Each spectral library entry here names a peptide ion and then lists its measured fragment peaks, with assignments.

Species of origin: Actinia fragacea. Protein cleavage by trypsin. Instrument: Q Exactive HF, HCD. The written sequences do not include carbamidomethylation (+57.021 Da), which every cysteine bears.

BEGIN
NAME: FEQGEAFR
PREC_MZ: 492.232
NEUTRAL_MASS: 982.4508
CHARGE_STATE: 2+
<101.071, 11> immonium Q
<102.052, 2>
<102.055, 12> immonium E
<103.054, 4>
<104.053, 7>
<110.071, 10>
<115.087, 2>
<120.075, 3>
<120.080, 100> immonium F
<120.086, 3>
<129.065, 4>
<129.102, 9>
<130.086, 5>
<133.042, 3>
<136.075, 5>
<141.103, 2>
<147.112, 5>
<147.987, 2>
<158.091, 3> y1-17
<169.060, 2>
<175.118, 17> y1
<178.064, 2>
<186.091, 8>
<201.122, 2>
<205.100, 3>
<210.825, 3>
<210.836, 8>
<215.084, 5>
<215.138, 2>
<231.112, 2>
<233.095, 4>
<240.097, 5> int. EQ-18
<249.108, 2>
<249.122, 51> a2
<258.107, 3> int. EQ
<261.089, 3>
<270.108, 2>
<277.117, 16> b2
<298.102, 3>
<303.788, 2>
<305.159, 3> y2-17
<322.186, 9> y2
<323.133, 2>
<345.170, 19> y6-18^2+
<346.122, 3>
<368.155, 2>
<369.139, 4>
<376.195, 3> y3-17
<393.222, 18> y3
<405.175, 3> b3
<462.899, 2>
<508.662, 2>
<522.264, 8> y4
<579.285, 49> y5
<672.305, 2>
<689.333, 10> y6-18
<690.317, 24> y6-17
<707.343, 60> y6
<708.404, 2>
<740.330, 3>
<801.346, 4>
<818.377, 8> y7-18
<819.365, 3> y7-17
<836.384, 20> y7
END
How sure: very strong

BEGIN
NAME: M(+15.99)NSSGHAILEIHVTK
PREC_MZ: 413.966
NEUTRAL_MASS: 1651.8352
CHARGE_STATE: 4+
<101.071, 20>
<104.053, 17> immonium M
<109.780, 10>
<110.071, 100> immonium H
<111.559, 11>
<120.081, 39>
<129.102, 26> y1-18
<130.086, 14> y1-17
<136.075, 21>
<147.112, 21> y1
<153.066, 16>
<157.133, 26>
<166.029, 11>
<175.629, 13>
<177.101, 21>
<187.072, 12>
<199.179, 14>
<209.139, 15> int. HV-28
<210.850, 23>
<210.863, 50>
<210.894, 14>
<215.137, 11>
<237.134, 18> int. HV
<242.647, 36> y4^2+
<246.691, 11>
<248.159, 30> y2
<283.618, 22>
<299.189, 21> y5^2+
<303.786, 14>
<347.228, 35> y3
<352.479, 13>
<356.196, 12>
<361.683, 15>
<380.189, 12> int. EIH
<406.572, 14> y11^3+
<432.497, 11>
<484.285, 38> y4
<576.106, 13>
<597.370, 19> y5
<726.410, 20> y6
<839.493, 15> y7
<1055.464, 14>
<1185.218, 12>
<1206.212, 11>
<1214.142, 13>
END
How sure: strong
Alternative assignments: MNSSGH(+15.99)AILEIHVTK (very weak)

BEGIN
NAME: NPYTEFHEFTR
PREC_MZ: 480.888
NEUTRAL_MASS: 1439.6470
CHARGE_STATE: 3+
<101.071, 8>
<102.055, 12> immonium E
<110.071, 53> immonium H
<120.080, 45> immonium F
<129.102, 44>
<130.086, 10>
<133.060, 23>
<136.075, 69> immonium Y
<147.112, 30>
<156.076, 24>
<157.096, 9>
<167.081, 7>
<171.112, 10>
<173.128, 10>
<175.118, 26> y1
<191.117, 10>
<195.076, 7> b2-17
<197.128, 7>
<201.123, 17>
<209.925, 23>
<213.086, 8>
<228.133, 7>
<230.112, 10>
<231.097, 12>
<233.128, 17>
<235.118, 33>
<243.112, 15>
<244.165, 65>
<249.159, 40>
<253.128, 100>
<271.107, 47>
<276.166, 8> y2
<290.145, 10>
<331.673, 8>
<345.170, 31> y5^2+
<371.696, 17>
<379.207, 14>
<392.179, 25>
<418.705, 21> y6^2+
<423.232, 27> y3
<436.737, 9>
<442.873, 11> y10^3+
<447.902, 10>
<449.529, 12>
<456.242, 20>
<469.538, 21>
<474.220, 14> y7-18^2+
<483.224, 11> y7^2+
<522.765, 8>
<533.749, 51> y8^2+
<552.275, 48> y4
<579.306, 8>
<603.343, 9>
<615.280, 9> y9^2+
<615.779, 12> y9^2+ iso1
<622.822, 42>
<644.278, 7>
<671.347, 16>
<684.352, 31>
<689.332, 22> y5
<742.379, 8>
<836.403, 17> y6
<847.418, 12>
<965.436, 10> y7
END
How sure: very strong